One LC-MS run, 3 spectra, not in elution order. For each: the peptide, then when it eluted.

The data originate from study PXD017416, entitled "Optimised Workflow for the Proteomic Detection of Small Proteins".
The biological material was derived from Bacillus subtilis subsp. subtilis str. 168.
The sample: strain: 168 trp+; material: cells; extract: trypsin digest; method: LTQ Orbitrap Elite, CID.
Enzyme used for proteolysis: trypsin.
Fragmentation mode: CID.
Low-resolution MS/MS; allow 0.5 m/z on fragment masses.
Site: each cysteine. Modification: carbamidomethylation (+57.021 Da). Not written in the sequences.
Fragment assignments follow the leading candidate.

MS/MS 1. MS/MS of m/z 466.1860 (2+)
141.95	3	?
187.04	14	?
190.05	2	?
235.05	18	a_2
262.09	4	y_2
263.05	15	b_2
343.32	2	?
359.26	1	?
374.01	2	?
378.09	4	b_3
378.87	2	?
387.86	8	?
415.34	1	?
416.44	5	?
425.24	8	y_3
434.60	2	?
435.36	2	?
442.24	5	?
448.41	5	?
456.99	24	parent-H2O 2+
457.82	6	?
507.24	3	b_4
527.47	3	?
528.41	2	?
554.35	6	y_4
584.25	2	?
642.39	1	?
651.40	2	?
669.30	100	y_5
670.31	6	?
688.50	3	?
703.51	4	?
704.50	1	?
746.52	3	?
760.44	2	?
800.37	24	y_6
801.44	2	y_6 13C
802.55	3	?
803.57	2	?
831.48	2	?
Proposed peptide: MMDEYSR
Posterior probability: 99%
tR = 28.7 min

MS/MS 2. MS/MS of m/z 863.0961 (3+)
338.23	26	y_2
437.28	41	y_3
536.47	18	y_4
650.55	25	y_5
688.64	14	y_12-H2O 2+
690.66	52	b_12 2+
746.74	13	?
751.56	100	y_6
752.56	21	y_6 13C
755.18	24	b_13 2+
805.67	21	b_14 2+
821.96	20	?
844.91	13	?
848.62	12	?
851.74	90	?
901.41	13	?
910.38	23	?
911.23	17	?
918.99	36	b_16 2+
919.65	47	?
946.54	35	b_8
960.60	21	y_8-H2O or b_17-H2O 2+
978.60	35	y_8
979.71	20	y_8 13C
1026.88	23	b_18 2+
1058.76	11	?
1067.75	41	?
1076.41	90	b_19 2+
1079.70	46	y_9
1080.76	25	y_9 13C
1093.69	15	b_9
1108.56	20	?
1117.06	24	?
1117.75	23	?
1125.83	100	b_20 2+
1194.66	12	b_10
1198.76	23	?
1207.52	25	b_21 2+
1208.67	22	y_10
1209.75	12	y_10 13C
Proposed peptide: MLGHNFFVFTNAETNLTNVVYR
Posterior probability: 99%
tR = 122.9 min

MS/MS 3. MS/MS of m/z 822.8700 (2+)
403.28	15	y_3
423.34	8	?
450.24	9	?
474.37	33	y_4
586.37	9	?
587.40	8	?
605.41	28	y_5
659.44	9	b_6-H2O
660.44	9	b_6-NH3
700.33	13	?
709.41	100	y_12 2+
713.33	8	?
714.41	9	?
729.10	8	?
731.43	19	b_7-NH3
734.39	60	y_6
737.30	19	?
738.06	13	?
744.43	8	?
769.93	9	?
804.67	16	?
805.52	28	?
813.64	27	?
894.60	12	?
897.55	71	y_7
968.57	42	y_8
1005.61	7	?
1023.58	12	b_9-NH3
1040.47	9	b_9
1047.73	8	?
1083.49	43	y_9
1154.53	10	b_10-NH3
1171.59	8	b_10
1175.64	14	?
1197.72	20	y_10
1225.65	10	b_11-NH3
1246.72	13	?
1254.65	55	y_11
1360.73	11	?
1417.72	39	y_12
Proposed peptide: LNYGNDAYEMALDR
Posterior probability: 99%
tR = 83.5 min